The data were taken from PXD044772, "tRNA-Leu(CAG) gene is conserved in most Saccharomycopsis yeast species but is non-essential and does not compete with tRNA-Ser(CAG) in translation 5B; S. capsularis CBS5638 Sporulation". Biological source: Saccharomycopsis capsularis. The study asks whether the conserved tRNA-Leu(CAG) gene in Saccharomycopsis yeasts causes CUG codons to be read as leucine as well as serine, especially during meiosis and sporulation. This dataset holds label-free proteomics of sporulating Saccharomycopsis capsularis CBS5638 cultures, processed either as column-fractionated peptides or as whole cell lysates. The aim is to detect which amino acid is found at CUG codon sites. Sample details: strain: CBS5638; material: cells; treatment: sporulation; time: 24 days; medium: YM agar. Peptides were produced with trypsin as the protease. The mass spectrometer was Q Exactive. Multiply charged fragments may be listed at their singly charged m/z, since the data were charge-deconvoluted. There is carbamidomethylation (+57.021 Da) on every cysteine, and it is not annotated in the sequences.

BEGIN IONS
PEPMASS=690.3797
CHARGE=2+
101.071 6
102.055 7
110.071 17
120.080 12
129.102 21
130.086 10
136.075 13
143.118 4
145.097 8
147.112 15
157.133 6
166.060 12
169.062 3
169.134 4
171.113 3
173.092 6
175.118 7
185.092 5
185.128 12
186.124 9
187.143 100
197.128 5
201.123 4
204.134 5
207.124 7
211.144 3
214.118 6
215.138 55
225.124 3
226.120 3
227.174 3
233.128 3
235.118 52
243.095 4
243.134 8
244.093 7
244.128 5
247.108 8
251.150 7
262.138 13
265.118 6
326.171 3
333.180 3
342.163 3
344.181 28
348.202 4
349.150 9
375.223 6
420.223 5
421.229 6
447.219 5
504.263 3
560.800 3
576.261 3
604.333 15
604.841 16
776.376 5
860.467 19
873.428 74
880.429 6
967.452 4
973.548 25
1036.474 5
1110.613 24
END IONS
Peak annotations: y1 +K (147.11) | y2 +D (262.14) | y3 +L (375.22) | y4 +E (504.26) | y8 (860.47) | y9 +L (973.55) | y10 +H (1110.61) | y11²⁺ +P (604.33) | b2 +TA (173.09) | y1-H2O (129.10) | y1-NH3 (130.09) | y2-H2O (244.13) | a2 (145.10) | internal PHL (348.20) | imm E (102.06) | imm H (110.07)
Likeliest peptide: TAPHLTAAIELDK
Confidence in the match: 0.99
Bond coverage: 8 of 12 | Precursor neutral mass: 1378.745 Da | Specificity: one end was not made by the enzyme | Residues whose order the peaks leave open: T1-A2, T6-I9